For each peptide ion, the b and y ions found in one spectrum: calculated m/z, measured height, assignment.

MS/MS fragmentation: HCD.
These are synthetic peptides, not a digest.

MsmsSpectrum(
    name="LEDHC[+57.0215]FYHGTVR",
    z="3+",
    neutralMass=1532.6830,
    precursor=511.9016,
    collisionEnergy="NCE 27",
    peak_list={646.2855: (100, "y10^2+"), 432.2565: (65, "y4"), 710.8068: (60, "y11^2+"), 588.7720: (58, "y9^2+"), 285.1613: (30, "y5^2+"), 569.3154: (29, "y5"), 520.2426: (27, "y8^2+"), 243.1339: (21, "b2"), 1039.4778: (15, "y8"), 965.3822: (14, "b7"), 879.4471: (12, "y7"), 551.7242: (11, "b8^2+"), 732.3787: (10, "y6"), 802.3188: (10, "b6"), 175.1190: (8, "y1"), 358.1609: (5, "b3"), 440.2272: (5, "y7^2+"), 366.6930: (4, "y6^2+"), 375.2350: (4, "y3"), 580.2349: (4, "b9^2+"), 495.2198: (3, "b4"), 655.2504: (3, "b5"), 274.1874: (2, "y2"), 630.7587: (2, "b10^2+")}
)

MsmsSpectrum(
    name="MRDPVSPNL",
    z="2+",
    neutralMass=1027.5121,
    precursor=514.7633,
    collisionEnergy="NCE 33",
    peak_list={686.3290: (100, "b6"), 599.2970: (45, "b5"), 132.1019: (44, "y1"), 897.4247: (44, "b8"), 343.1976: (42, "y3"), 403.1758: (22, "b3"), 246.1448: (14, "y2"), 392.1945: (12, "b7^2+"), 430.2296: (9, "y4"), 288.1489: (5, "b2"), 343.6682: (5, "b6^2+"), 500.2286: (5, "b4")}
)

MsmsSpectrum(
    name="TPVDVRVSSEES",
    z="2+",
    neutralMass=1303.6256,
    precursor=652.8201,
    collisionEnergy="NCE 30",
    peak_list={602.2962: (100, "y11^2+"), 600.2988: (90, "b11^2+"), 1007.4640: (84, "y9"), 1106.5323: (64, "y10"), 535.7775: (56, "b10^2+"), 199.1077: (51, "b2"), 892.4371: (44, "y8"), 1070.5476: (42, "b10"), 298.1761: (28, "b3"), 413.2031: (25, "b4"), 793.3687: (19, "y7"), 106.0499: (17, "y1"), 854.4730: (17, "b8"), 235.0925: (16, "y2"), 1203.5852: (13, "y11"), 941.5051: (12, "b9"), 668.3726: (10, "b6"), 1199.5902: (10, "b11"), 471.2562: (9, "b9^2+"), 767.4410: (8, "b7"), 512.2715: (6, "b5"), 427.7402: (5, "b8^2+"), 451.1671: (4, "y4"), 364.1351: (3, "y3"), 538.1991: (2, "y5")}
)

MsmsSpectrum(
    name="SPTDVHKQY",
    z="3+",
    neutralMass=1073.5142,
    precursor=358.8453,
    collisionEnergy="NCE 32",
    peak_list={575.2936: (100, "y4"), 182.0812: (98, "y1"), 438.2347: (93, "y3"), 337.6847: (71, "y5^2+"), 445.7220: (69, "y7^2+"), 288.1505: (60, "y4^2+"), 185.0921: (40, "b2"), 395.1981: (35, "y6^2+"), 674.3621: (34, "y5"), 789.3890: (28, "y6"), 310.1397: (27, "y2"), 890.4366: (24, "y7"), 401.1667: (15, "b4"), 494.2484: (15, "y8^2+"), 286.1397: (4, "b3")}
)

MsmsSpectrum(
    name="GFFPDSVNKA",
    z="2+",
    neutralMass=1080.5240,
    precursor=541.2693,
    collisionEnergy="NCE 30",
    peak_list={730.3730: (100, "y7"), 365.6901: (54, "y7^2+"), 439.2243: (39, "y8^2+"), 205.0972: (27, "b2"), 877.4414: (18, "y8"), 518.2933: (12, "y5"), 633.3203: (11, "y6"), 332.1928: (9, "y3"), 352.1656: (7, "b3"), 218.1499: (4, "y2"), 431.2613: (2, "y4")}
)

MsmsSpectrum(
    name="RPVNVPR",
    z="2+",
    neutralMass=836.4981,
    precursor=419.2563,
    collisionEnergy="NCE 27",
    peak_list={681.4042: (100, "y6"), 566.3409: (40, "b5"), 175.1190: (36, "y1"), 341.2057: (34, "y6^2+"), 467.2725: (16, "b4"), 485.2831: (12, "y4"), 272.1717: (11, "y2"), 584.3515: (10, "y5"), 663.3937: (8, "b6")}
)

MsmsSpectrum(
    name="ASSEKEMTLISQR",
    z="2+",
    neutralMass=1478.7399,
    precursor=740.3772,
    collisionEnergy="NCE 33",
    peak_list={977.5084: (100, "y8"), 848.4658: (72, "y7"), 717.4254: (44, "y6"), 390.2096: (40, "y3"), 1105.6034: (33, "y9"), 553.3054: (26, "y9^2+"), 616.3777: (23, "y5"), 175.1190: (21, "y1"), 503.2936: (21, "y4"), 661.3427: (18, "y11^2+"), 632.2886: (17, "b6"), 704.8586: (17, "y12^2+"), 375.1510: (10, "b4"), 159.0764: (7, "b2"), 617.8267: (7, "y10^2+"), 763.3291: (7, "b7"), 1321.6780: (7, "y11"), 1234.6460: (6, "y10"), 303.1775: (5, "y2"), 246.1084: (3, "b3"), 1090.5449: (3, "b10"), 864.3768: (2, "b8"), 1408.7101: (2, "y12")}
)

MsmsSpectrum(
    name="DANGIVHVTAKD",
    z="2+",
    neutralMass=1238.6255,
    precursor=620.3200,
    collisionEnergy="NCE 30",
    peak_list={769.4203: (100, "y7"), 187.0713: (67, "b2"), 670.3519: (63, "y6"), 358.1357: (62, "b4"), 527.2880: (44, "y10^2+"), 939.5258: (44, "y9"), 262.1397: (39, "y2"), 434.2245: (38, "y4"), 806.4155: (36, "b8"), 707.3471: (35, "b7"), 907.4632: (34, "b9"), 333.1768: (29, "y3"), 1053.5687: (26, "y10"), 882.5043: (25, "y8"), 978.5003: (25, "b10"), 533.2930: (21, "y5"), 471.2198: (20, "b5")}
)

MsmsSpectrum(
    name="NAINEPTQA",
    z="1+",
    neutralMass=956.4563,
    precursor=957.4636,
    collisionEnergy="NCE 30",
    peak_list={416.2140: (100, "y4"), 542.2569: (25, "b5"), 299.1714: (20, "b3"), 218.1135: (17, "y2"), 186.0873: (12, "b2"), 319.1612: (12, "y3"), 413.2143: (12, "b4")}
)

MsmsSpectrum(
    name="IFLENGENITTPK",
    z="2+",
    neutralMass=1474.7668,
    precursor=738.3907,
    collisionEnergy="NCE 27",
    peak_list={261.1598: (100, "b2"), 1215.6216: (78, "y11"), 973.4949: (69, "y9"), 1102.5375: (66, "y10"), 244.1656: (41, "y2"), 859.4520: (31, "y8"), 345.2133: (21, "y3"), 374.2438: (19, "b3"), 608.3144: (19, "y11^2+"), 446.2609: (17, "y4"), 681.8486: (13, "y12^2+"), 673.3879: (11, "y6"), 802.4305: (9, "y7"), 503.2864: (8, "b4"), 1362.6899: (7, "y12"), 559.3450: (5, "y5"), 147.1128: (4, "y1"), 1030.5204: (4, "b9"), 551.7724: (3, "y10^2+"), 617.3293: (3, "b5"), 917.4363: (3, "b8"), 1232.6157: (2, "b11")}
)

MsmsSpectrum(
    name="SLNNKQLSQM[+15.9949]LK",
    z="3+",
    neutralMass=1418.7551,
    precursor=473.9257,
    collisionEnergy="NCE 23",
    peak_list={610.3268: (100, "y10^2+"), 622.3229: (23, "y5"), 201.1234: (14, "b2"), 685.3628: (10, "b6"), 553.3054: (9, "y9^2+"), 735.4069: (7, "y6"), 535.2908: (6, "y4"), 666.8688: (4, "y11^2+"), 311.6651: (3, "y5^2+"), 343.1850: (3, "b6^2+"), 496.2839: (3, "y8^2+"), 557.3042: (3, "b5"), 863.4655: (3, "y7"), 368.2071: (2, "y6^2+"), 407.2323: (2, "y3"), 147.1128: (1, "y1"), 399.7271: (1, "b7^2+"), 443.2431: (1, "b8^2+"), 798.4468: (1, "b7")}
)

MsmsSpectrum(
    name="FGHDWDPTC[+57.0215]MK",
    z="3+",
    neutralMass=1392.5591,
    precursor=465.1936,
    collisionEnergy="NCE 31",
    peak_list={636.2844: (100, "y5"), 318.6458: (61, "y5^2+"), 539.2316: (59, "y4"), 438.1839: (40, "y3"), 457.1830: (38, "b4"), 758.2892: (24, "b6"), 342.1561: (22, "b3"), 643.2623: (18, "b5"), 379.6483: (17, "b6^2+"), 278.1533: (16, "y2"), 147.1128: (11, "y1"), 322.1348: (10, "b5^2+"), 751.3113: (4, "y6"), 205.0972: (2, "b2"), 229.0951: (2, "b4^2+"), 270.1194: (2, "y4^2+"), 428.1747: (2, "b7^2+"), 623.7526: (2, "y10^2+"), 1052.4176: (2, "y8"), 376.1593: (1, "y6^2+"), 469.1989: (1, "y7^2+")}
)